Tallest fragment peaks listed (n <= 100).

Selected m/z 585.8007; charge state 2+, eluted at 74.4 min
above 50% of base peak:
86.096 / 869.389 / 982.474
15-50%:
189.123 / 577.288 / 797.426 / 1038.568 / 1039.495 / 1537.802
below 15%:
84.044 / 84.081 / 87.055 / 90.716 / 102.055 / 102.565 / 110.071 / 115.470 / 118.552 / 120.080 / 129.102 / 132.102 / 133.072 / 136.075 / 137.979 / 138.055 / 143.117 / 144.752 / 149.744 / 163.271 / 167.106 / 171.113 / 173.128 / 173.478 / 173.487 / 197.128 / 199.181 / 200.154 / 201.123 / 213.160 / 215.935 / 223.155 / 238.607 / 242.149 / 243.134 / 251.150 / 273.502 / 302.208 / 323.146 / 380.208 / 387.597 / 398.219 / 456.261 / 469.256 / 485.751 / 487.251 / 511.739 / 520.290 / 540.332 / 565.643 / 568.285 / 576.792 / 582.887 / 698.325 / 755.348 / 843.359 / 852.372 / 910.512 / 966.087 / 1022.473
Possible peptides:
#1 HLFADNGNLGI	99%
Mods: none
Monoisotopic mass: 1169.5829 Da
Explained intensity: 61%
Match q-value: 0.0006
Species: Homo sapiens
Observed mass: 1169.587 Da
Stretches of unproven order: H1-L2, D5-N6
Fragment matches:
b9: 982.474
b8: 869.389
imm L/I: 86.096
b10: 1039.495
y2: 189.123
precursor-NH3(2+): 577.288
y1: 132.102
b2: 251.150
b3-H2O: 380.208
a2: 223.155
b7: 755.348
imm H: 110.071
b10-NH3: 1022.473
precursor-H2O(2+): 576.792
y3: 302.208
y2-H2O: 171.113
imm F: 120.080
b6: 698.325
b3: 398.219
b10-NH3(2+): 511.739
imm N: 87.055
b4: 469.256

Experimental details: The sample comes from Homo sapiens. The sample: run type: fraction series; strain: SK-N-MC expressing HLA-A*02:01; material: cells; health: Ewing sarcoma; treatment: untreated; extract: HLA class I peptides (bb7.2 immunoprecipitation); fraction: 4. The peptides were analyzed without enzymatic digestion. Instrument | Orbitrap Fusion.